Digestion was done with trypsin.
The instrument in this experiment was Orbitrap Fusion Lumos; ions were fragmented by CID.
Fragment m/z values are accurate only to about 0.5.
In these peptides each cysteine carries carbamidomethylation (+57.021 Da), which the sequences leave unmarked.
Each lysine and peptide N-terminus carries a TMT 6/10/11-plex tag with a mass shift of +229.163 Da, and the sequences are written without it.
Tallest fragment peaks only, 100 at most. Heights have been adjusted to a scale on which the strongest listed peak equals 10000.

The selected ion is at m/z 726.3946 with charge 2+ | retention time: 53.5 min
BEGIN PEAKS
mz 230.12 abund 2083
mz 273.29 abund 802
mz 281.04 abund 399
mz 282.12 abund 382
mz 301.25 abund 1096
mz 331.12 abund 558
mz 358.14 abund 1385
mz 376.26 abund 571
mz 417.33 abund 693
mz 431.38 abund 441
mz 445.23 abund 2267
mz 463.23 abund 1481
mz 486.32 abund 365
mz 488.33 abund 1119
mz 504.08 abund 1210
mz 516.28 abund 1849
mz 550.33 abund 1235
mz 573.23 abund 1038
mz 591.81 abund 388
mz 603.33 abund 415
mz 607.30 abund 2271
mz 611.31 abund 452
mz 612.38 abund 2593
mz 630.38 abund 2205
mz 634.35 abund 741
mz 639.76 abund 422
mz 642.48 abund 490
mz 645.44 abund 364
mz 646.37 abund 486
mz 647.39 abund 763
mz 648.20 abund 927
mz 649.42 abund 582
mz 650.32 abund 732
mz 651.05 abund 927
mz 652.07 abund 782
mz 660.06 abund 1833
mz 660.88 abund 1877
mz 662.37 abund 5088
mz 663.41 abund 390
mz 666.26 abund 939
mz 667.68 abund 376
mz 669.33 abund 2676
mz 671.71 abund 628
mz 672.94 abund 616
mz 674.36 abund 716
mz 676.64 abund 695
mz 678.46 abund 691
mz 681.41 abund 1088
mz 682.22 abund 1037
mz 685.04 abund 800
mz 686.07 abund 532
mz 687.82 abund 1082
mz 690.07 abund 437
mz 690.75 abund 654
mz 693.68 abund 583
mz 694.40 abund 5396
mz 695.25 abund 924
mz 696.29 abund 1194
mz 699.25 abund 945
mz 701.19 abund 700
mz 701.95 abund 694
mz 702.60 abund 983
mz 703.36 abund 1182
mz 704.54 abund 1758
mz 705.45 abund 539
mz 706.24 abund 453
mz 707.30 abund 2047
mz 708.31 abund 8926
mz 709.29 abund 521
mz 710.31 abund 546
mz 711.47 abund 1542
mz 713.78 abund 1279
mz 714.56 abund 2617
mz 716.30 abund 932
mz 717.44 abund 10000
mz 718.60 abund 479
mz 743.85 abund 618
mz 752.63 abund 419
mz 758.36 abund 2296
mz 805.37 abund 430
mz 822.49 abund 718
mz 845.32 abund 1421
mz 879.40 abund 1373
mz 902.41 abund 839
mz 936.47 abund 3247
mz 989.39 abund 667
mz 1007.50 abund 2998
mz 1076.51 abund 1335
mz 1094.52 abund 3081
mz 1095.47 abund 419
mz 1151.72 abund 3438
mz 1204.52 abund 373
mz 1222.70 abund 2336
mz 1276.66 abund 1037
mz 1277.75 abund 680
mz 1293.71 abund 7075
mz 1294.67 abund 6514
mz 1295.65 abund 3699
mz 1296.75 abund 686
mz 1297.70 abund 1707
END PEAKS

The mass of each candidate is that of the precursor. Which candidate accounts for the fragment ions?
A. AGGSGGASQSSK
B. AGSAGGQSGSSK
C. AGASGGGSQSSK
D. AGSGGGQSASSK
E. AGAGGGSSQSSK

AGSAGGQSGSSK, choice B. The b and y ions that match come to 12 for A, 23 for B, 18 for C, 14 for D and 13 for E.

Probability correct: 99%
Fragment assignments: 273.29 -> a1; 301.25 -> b1; 358.14 -> b2; 376.26 -> y1; 417.33 -> a3; 445.23 -> b3; 463.23 -> y2; 488.33 -> a4; 516.28 -> b4; 550.33 -> y3; 573.23 -> b5; 607.30 -> y4; 612.38 -> b6-H2O; 630.38 -> b6; 694.40 -> y5; 695.25 -> y5 M+1; 717.44 -> p-H2O++; 758.36 -> b7; 805.37 -> y6-NH3; 822.49 -> y6; 845.32 -> b8; 879.40 -> y7; 902.41 -> b9; 936.47 -> y8; 989.39 -> b10; 1007.50 -> y9; 1076.51 -> b11; 1094.52 -> y10; 1095.47 -> y10 M+1; 1151.72 -> y11